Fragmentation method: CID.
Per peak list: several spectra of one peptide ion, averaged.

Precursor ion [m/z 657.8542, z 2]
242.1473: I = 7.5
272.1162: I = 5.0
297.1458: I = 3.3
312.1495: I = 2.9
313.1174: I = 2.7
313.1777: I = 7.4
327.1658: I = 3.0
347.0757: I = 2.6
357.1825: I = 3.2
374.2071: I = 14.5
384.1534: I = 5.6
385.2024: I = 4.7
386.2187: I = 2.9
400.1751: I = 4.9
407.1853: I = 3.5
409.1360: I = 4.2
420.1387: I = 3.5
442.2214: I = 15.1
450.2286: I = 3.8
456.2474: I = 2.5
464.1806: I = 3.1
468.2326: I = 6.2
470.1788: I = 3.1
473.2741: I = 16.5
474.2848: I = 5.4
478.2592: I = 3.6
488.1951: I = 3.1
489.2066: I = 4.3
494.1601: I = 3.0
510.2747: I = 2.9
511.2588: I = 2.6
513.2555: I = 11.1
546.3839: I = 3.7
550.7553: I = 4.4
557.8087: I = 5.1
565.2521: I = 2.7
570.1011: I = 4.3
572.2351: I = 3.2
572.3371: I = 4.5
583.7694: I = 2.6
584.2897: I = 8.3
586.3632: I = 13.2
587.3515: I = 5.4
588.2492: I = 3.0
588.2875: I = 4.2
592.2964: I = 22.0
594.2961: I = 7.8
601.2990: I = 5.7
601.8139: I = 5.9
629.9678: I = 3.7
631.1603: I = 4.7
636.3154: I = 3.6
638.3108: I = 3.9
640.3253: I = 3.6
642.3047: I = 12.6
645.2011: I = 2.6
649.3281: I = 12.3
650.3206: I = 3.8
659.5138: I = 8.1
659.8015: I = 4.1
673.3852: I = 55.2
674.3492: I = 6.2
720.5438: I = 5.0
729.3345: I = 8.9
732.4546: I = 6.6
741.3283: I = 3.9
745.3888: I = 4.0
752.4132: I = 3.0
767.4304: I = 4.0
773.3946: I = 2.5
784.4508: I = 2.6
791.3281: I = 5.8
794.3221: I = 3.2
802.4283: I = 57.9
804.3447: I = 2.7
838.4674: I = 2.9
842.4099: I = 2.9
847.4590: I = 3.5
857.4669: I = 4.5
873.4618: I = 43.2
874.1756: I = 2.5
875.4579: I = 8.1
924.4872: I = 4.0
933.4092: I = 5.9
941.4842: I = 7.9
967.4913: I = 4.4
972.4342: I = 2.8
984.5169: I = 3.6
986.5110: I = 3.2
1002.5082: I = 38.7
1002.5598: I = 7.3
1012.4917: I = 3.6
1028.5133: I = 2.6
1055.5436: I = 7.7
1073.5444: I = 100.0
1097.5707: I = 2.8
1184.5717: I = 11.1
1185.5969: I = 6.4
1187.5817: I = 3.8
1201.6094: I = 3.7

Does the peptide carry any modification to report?
No reportable modification.

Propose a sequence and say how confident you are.
LQAEAESIVAQR
ID confidence: 99%

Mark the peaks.
242.1473 = b2, 272.1162 = AEA internal, 313.1777 = b3, 357.1825 = y3-NH3, 374.2071 = y3, 400.1751 = QAEA internal, 442.2214 = b4, 456.2474 = y4-NH3, 473.2741 = y4, 474.2848 = y4 isotope, 513.2555 = b5, 586.3632 = y5, 592.2964 = y11-H2O 2+, 601.2990 = y11 2+, 642.3047 = b6, 649.3281 = precursor-NH3 2+, 673.3852 = y6, 729.3345 = b7, 802.4283 = y7, 842.4099 = b8, 873.4618 = y8, 941.4842 = b9, 984.5169 = y9-H2O, 1002.5082 = y9, 1012.4917 = b10, 1055.5436 = y10-H2O, 1073.5444 = y10, 1184.5717 = y11-NH3, 1201.6094 = y11

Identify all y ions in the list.
y3, y4, y5, y6, y7, y8, y9, y10 and y11.